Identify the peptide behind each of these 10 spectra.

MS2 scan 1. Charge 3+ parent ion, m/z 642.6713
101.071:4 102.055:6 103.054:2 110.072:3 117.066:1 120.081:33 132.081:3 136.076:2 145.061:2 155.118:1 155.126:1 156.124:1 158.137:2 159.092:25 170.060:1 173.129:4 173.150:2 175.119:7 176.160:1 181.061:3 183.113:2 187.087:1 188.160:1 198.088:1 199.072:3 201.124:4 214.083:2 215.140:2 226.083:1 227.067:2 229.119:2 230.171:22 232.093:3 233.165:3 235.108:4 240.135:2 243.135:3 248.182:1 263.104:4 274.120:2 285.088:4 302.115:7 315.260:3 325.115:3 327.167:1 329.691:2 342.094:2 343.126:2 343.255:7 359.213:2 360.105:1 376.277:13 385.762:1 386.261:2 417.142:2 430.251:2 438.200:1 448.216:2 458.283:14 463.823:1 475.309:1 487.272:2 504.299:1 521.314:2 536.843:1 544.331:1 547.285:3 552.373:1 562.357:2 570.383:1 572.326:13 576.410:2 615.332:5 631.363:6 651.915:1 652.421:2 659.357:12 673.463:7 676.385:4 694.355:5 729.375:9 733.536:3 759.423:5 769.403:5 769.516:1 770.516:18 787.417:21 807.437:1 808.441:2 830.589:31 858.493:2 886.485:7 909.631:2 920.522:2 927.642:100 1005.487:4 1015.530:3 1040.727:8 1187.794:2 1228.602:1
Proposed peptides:
#1 [TMT6plex]-EAGQNFEIIFVSADR with an M+1 precursor	0.90
Chemical formula: C83[13C]4H134N21[15N]O27 | Theoretical neutral mass: 1923.9893 Da | Share of listed intensity explained: 20% | Residues whose order the peaks leave open: F6-E7, S12-D14
Fragment annotation: y1 (175.119), y4 (448.216), y5 (547.285), y6 (694.355), y7 (807.437), y8 (920.522), b1 (359.213), b2 (430.251), b3 (487.272), b4 (615.332), b5 (729.375), b7 (1005.487), imm. Q (101.071), imm. E (102.055), imm. F (120.081), whole tag (230.171), y7 13C (808.441)

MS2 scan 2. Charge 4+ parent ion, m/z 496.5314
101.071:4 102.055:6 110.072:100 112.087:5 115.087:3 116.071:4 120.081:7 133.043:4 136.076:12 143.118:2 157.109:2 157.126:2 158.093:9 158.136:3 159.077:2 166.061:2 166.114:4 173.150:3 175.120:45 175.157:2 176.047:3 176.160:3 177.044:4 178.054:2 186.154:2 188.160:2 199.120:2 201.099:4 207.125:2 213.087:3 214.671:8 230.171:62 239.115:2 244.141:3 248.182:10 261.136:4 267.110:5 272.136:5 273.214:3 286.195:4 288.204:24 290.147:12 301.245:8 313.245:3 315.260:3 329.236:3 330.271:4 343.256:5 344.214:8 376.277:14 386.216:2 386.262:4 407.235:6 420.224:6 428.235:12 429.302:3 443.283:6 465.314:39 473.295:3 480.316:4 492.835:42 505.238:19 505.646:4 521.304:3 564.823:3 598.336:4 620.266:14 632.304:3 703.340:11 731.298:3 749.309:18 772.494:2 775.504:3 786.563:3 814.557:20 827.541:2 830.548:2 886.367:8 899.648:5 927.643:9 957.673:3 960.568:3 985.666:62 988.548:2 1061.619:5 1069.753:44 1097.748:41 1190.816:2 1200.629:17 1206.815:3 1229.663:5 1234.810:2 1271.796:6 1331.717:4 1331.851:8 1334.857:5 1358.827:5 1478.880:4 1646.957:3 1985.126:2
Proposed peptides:
#1 [TMT6plex]-NIK[TMT6plex]LGIHEDSQN[Deamidated]R	0.95
Chemical formula: C79[13C]8H145N23[15N]2O27 | Theoretical neutral mass: 1982.0951 Da | Precursor error: +0.7 ppm | Share of listed intensity explained: 53% | Residues whose order the peaks leave open: I2-K3, S10-Q11
Fragment annotation: y1 (175.120), y2 (290.147), y4 (505.238), y5 (620.266), y6 (749.309), y7 (886.367), b1 (344.214), b3 (814.557), b4 (927.643), b5++ (492.835), b6 (1097.748), b7 (1234.810), b9 (1478.880), y1-H2O (157.109), y1-NH3 (158.093), y2-H2O (272.136), y6-H2O (731.298), a2 (429.302), a3 (786.563), a4 (899.648), a6 (1069.753), a7 (1206.815), imm. Q (101.071), imm. E (102.055), imm. H (110.072), imm. R-NH3 (112.087), whole tag (230.171)

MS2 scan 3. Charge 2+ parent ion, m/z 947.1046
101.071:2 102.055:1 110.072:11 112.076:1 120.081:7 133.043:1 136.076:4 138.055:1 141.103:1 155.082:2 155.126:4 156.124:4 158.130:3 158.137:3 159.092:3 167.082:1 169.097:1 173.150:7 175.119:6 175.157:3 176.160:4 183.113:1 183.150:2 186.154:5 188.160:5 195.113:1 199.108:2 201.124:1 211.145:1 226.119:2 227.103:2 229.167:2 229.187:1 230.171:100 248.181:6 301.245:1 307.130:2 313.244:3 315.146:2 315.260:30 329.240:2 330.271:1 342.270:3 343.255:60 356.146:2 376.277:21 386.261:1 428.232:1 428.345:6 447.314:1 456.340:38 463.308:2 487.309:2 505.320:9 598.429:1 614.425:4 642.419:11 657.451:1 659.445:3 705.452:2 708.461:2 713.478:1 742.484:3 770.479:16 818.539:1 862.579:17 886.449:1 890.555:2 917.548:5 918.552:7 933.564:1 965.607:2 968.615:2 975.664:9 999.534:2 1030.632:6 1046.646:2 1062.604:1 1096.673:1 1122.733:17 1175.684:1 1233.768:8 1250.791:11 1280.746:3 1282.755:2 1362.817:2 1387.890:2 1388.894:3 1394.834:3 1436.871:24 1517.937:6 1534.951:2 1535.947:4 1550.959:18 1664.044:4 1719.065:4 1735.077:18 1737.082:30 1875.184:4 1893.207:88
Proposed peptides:
#1 [TMT6plex]-IIWQFIK[TMT6plex]EK[TMT6plex] with an M+1 precursor	0.99
Chemical formula: C84[13C]12H153N16[15N]3O19 | Theoretical neutral mass: 1891.1904 Da | Share of listed intensity explained: 57% | Residues whose order the peaks leave open: none
Fragment annotation: y1 (376.277), y2 (505.320), y3 (862.579), y4 (975.664), y5 (1122.733), y6 (1250.791), y7 (1436.871), b1 (343.255), b2 (456.340), b3 (642.419), b4 (770.479), b5 (917.548), b6 (1030.632), b7 (1387.890), y2-H2O (487.309), y6-NH3 (1233.768), a1 (315.260), a2 (428.345), a3 (614.425), a4 (742.484), int(WQ) (315.146), int(IWQ) (428.232), imm. Q (101.071), imm. E (102.055), imm. F (120.081), imm. W (159.092), whole tag (230.171), b5 13C (918.552), b7 13C (1388.894)

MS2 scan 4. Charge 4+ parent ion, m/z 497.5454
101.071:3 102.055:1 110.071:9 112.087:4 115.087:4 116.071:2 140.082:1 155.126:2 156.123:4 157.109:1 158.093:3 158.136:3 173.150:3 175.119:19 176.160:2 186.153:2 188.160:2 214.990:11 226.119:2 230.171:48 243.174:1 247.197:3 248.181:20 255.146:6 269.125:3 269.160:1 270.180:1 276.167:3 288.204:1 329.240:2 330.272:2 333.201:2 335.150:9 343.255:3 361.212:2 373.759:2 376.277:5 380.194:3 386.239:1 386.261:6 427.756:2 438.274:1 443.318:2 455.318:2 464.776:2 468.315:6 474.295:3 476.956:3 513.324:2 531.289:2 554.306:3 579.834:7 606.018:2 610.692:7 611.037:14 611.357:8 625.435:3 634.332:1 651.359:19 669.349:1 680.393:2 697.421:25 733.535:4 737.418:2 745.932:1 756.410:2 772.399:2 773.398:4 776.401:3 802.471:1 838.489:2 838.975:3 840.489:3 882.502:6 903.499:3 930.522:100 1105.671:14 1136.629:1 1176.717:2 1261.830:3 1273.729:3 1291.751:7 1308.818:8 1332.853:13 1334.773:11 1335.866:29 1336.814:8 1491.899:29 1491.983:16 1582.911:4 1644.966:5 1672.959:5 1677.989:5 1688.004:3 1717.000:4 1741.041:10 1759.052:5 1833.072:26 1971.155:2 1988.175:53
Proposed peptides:
#1 [TMT6plex]-VRPDGQPK[TMT6plex]PGPQPR	0.99
Chemical formula: C82[13C]8H149N25[15N]2O23 | Theoretical neutral mass: 1986.1529 Da | Precursor error: -0.2 ppm | Share of listed intensity explained: 26% | Termini: one end was not made by the enzyme | Residues whose order the peaks leave open: P3-D4, G5-Q6, P7-K8, G10-P13
Fragment annotation: y1 (175.119), y5 (554.306), y6 (651.359), y8 (1105.671), b1 (329.240), b2++ (243.174), b4 (697.421), b6 (882.502), b8 (1336.814), y1-H2O (157.109), y1-NH3 (158.093), y2-NH3 (255.146), y6-NH3 (634.332), y10-NH3 (1273.729), b2-NH3 (468.315), b4-NH3 (680.393), b5-NH3 (737.418), a8 (1308.818), imm. Q (101.071), imm. R-NH3 (112.087), whole tag (230.171)

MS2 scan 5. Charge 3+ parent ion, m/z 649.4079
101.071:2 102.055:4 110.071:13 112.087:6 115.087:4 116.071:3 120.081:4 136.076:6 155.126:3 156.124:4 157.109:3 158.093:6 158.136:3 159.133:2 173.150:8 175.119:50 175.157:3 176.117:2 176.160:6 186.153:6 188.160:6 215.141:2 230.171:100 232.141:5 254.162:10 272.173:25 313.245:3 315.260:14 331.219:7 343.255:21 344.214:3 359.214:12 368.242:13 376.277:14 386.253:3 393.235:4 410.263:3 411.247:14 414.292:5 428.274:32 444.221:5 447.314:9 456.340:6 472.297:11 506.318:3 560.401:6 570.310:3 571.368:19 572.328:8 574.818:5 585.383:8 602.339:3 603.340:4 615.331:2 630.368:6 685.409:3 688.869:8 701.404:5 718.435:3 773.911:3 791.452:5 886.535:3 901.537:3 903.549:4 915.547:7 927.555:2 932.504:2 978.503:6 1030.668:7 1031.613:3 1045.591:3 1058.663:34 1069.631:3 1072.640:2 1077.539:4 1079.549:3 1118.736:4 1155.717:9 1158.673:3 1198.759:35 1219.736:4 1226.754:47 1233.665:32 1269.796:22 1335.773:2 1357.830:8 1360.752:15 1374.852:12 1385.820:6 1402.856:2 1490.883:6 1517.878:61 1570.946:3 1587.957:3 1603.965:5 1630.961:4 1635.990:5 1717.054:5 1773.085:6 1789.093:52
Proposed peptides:
#1 [TMT6plex]-LIDQQSNK[TMT6plex]LAK[TMT6plex] with an M+1 precursor	0.90
Chemical formula: C78[13C]12H156N19[15N]3O24 | Theoretical neutral mass: 1944.1976 Da | Share of listed intensity explained: 22% | Residues whose order the peaks leave open: S6-K8
Fragment annotation: y1 (376.277), y2 (447.314), y3 (560.401), y6 (1118.736), y8 (1374.852), b1 (343.255), b2 (456.340), b3 (571.368), b8 (1385.820), y8-NH3 (1357.830), a1 (315.260), imm. Q (101.071), whole tag (230.171)

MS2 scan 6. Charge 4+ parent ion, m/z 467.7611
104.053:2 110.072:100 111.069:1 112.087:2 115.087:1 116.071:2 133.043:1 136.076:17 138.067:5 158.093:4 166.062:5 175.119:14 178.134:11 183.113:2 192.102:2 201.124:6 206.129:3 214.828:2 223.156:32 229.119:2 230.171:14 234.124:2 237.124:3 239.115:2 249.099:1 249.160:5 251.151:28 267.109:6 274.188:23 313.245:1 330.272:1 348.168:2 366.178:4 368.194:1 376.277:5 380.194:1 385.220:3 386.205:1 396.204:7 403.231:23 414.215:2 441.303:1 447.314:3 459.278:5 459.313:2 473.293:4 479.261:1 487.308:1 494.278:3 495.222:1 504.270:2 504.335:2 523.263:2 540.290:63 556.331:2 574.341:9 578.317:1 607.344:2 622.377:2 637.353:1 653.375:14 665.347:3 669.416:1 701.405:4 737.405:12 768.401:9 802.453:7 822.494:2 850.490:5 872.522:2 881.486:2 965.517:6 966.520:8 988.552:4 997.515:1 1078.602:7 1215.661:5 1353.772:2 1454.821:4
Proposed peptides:
#1 HLYTK[TMT6plex]DIDIHEVR	0.99
Chemical formula: C81[13C]4H135N22[15N]O24 | Theoretical neutral mass: 1867.0155 Da | Precursor error: -0.1 ppm | Share of listed intensity explained: 79% | Residues whose order the peaks leave open: H1-L2
Fragment annotation: y1 (175.119), y2 (274.188), y3 (403.231), y4 (540.290), y5 (653.375), y6 (768.401), y7 (881.486), y9 (1353.772), y10 (1454.821), b2 (251.151), b3 (414.215), b5 (872.522), b6++ (494.278), b8 (1215.661), y1-NH3 (158.093), y3-H2O (385.220), y3-NH3 (386.205), y4-NH3 (523.263), b3-H2O (396.204), a2 (223.156), int(DI-CO) (201.124), int(DI) (229.119), int(HE-CO) (239.115), int(HE-H2O) (249.099), int(HE) (267.109), int(DIH) (366.178), int(IHE) (380.194), int(TK[TMT6plex]-H2O) (441.303), int(TK[TMT6plex]) (459.313), int(K[TMT6plex]D) (473.293), int(IDIH) (479.261), int(DIHE) (495.222), int(TK[TMT6plex]D-H2O) (556.331), int(TK[TMT6plex]D) (574.341), int(YTK[TMT6plex]) (622.377), int(K[TMT6plex]DID) (701.405), int(YTK[TMT6plex]D) (737.405), imm. H (110.072), imm. R-NH3 (112.087), imm. Y (136.076), whole tag (230.171)

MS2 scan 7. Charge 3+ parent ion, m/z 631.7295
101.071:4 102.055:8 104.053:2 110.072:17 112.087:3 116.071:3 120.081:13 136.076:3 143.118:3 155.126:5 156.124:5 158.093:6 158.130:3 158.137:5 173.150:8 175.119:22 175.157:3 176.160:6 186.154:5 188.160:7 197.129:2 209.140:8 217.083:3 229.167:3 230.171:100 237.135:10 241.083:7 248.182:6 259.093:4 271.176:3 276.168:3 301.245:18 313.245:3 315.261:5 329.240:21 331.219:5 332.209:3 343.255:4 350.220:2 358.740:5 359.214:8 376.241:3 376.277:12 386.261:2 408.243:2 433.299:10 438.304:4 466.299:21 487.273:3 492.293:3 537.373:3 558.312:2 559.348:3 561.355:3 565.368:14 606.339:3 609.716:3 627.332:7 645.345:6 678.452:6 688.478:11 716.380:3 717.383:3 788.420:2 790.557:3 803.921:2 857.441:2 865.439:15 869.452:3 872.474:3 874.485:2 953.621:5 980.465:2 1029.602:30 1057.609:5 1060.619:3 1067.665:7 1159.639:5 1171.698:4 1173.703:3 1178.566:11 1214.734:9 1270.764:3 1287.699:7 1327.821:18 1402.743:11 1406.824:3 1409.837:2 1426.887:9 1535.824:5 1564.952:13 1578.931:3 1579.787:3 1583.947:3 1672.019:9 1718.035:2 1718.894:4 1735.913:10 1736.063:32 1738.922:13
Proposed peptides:
#1 [TMT6plex]-VHVIFNYK[TMT6plex]GK[TMT6plex] with an M+1 precursor	0.99
Chemical formula: C82[13C]12H149N18[15N]3O19 | Theoretical neutral mass: 1891.1652 Da | Share of listed intensity explained: 40% | Residues whose order the peaks leave open: none
Fragment annotation: y1 (376.277), y2 (433.299), y3 (790.557), y4 (953.621), y5 (1067.665), y6 (1214.734), y7 (1327.821), y8 (1426.887), b1 (329.240), b2 (466.299), b3 (565.368), b4 (678.452), a1 (301.245), a2 (438.304), a3 (537.373), int(HVI) (350.220), imm. H (110.072), imm. F (120.081), imm. Y (136.076), whole tag (230.171)

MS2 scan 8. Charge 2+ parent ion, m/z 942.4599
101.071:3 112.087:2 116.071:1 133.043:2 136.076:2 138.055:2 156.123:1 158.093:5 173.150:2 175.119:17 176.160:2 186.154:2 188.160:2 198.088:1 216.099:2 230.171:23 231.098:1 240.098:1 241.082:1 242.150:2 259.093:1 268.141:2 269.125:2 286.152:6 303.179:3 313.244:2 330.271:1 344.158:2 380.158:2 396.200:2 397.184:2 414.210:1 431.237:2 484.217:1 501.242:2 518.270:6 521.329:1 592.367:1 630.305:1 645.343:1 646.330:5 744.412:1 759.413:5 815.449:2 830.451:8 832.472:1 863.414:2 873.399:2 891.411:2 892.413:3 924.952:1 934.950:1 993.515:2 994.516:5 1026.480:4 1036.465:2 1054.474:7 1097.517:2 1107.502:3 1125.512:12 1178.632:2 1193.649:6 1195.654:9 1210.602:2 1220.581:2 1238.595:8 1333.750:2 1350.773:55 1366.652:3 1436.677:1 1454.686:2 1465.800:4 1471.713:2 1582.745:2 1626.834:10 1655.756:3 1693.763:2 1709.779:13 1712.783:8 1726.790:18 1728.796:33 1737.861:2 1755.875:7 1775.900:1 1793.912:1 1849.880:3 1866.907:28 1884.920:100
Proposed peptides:
#1 EEC[Carbamidomethyl]DK[TMT6plex]YALQSQQR	0.99
Chemical formula: C75[13C]4H127N22[15N]O28S | Theoretical neutral mass: 1882.9046 Da | Precursor error: +0.3 ppm | Share of listed intensity explained: 42% | Residues whose order the peaks leave open: none
Fragment annotation: y1 (175.119), y2 (303.179), y3 (431.237), y4 (518.270), y5 (646.330), y6 (759.413), y7 (830.451), y8 (993.515), y9 (1350.773), y10 (1465.800), b2 (259.093), b5 (891.411), b6 (1054.474), b7 (1125.512), b8 (1238.595), b9 (1366.652), y1-NH3 (158.093), y2-NH3 (286.152), y3-NH3 (414.210), y4-NH3 (501.242), y9-NH3 (1333.750), y12-NH3 (1737.861), b2-H2O (241.082), b5-H2O (873.399), b6-H2O (1036.465), b7-H2O (1107.502), b8-H2O (1220.581), a2 (231.098), a5 (863.414), a6 (1026.480), a7 (1097.517), a8 (1210.602), int(QSQ) (344.158), int(K[TMT6plex]YA) (592.367), imm. Q (101.071), imm. R-NH3 (112.087), imm. C(cam) (133.043), imm. Y (136.076), whole tag (230.171)

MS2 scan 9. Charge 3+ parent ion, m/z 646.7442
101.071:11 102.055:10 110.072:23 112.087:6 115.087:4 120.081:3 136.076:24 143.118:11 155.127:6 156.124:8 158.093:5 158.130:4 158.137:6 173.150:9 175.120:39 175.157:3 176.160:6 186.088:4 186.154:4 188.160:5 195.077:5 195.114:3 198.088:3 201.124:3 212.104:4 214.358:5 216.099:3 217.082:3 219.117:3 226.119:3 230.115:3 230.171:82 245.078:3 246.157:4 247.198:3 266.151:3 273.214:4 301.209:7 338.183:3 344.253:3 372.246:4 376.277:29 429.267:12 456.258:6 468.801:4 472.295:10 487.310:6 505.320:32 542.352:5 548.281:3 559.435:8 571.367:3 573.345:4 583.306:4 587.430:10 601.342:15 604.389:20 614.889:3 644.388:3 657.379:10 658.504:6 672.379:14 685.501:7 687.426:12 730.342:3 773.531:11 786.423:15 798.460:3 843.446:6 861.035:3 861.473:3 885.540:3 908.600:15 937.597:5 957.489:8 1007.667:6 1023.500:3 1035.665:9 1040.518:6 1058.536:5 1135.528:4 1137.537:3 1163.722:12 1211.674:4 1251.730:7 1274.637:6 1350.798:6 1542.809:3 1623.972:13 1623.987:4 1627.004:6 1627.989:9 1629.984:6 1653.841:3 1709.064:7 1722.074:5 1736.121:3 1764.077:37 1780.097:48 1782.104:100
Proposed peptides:
#1 [TMT6plex]-K[TMT6plex]VSYVQLK[TMT6plex]ER with an M+1 precursor	0.90
Chemical formula: C80[13C]12H156N19[15N]3O22 | Theoretical neutral mass: 1936.2078 Da | Share of listed intensity explained: 27% | Residues whose order the peaks leave open: L7-E9
Fragment annotation: y1 (175.120), y8 (1251.730), y9 (1350.798), b1 (587.430), b3 (773.531), b4++ (468.801), b5 (1035.665), b6 (1163.722), y1-NH3 (158.093), y5-NH3 (885.540), a1 (559.435), a2 (658.504), a5 (1007.667), imm. Q (101.071), imm. E (102.055), imm. R-NH3 (112.087), imm. Y (136.076), whole tag (230.171)

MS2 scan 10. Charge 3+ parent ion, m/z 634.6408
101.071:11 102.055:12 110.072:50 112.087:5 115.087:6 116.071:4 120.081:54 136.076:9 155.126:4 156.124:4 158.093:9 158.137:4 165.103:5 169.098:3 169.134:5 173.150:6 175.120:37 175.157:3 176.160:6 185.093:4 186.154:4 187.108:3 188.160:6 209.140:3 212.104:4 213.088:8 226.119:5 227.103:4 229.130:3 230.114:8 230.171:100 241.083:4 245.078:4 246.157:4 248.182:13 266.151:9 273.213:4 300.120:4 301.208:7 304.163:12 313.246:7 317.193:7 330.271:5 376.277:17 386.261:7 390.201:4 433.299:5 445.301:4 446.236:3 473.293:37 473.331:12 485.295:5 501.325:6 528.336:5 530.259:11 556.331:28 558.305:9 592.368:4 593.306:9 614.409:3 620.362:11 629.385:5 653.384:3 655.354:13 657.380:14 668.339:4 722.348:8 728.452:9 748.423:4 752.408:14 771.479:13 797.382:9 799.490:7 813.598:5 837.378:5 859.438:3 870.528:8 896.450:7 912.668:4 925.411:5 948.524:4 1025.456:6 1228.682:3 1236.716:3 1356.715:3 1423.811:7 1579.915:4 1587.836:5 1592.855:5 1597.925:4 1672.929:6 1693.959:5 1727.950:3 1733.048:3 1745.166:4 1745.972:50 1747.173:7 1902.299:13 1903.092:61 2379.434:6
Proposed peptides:
#1 DK[TMT6plex]FQETSDEFEAAR	0.99
Chemical formula: C79[13C]4H125N20[15N]O30 | Theoretical neutral mass: 1900.9006 Da | Precursor error: -0.0 ppm | Share of listed intensity explained: 34% | Residues whose order the peaks leave open: D1-K2, T6-S7
Fragment annotation: y1 (175.120), y2 (246.157), y3 (317.193), y4 (446.236), y5 (593.306), y6 (722.348), y7 (837.378), y9 (1025.456), b2 (473.293), b3 (620.362), b4 (748.423), y1-NH3 (158.093), y2-NH3 (229.130), a2 (445.301), a3 (592.368), imm. Q (101.071), imm. E (102.055), imm. R-NH3 (112.087), imm. F (120.081), whole tag (230.171)

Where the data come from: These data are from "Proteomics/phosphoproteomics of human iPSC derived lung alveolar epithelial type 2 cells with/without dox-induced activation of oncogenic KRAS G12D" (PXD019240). Origin (species): Homo sapiens. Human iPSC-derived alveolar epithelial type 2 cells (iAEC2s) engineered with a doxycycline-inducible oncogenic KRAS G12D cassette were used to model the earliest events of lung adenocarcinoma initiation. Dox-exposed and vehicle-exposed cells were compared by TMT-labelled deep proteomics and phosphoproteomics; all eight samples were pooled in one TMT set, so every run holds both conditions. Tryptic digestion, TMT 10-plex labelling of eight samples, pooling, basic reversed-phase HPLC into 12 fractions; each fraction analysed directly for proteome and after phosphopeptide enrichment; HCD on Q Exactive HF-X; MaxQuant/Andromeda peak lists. Proteolysis was carried out with trypsin. The experiment used Q Exactive HF-X as its mass spectrometer. Where isotope peaks gave a fragment's charge, it was converted to its singly charged m/z.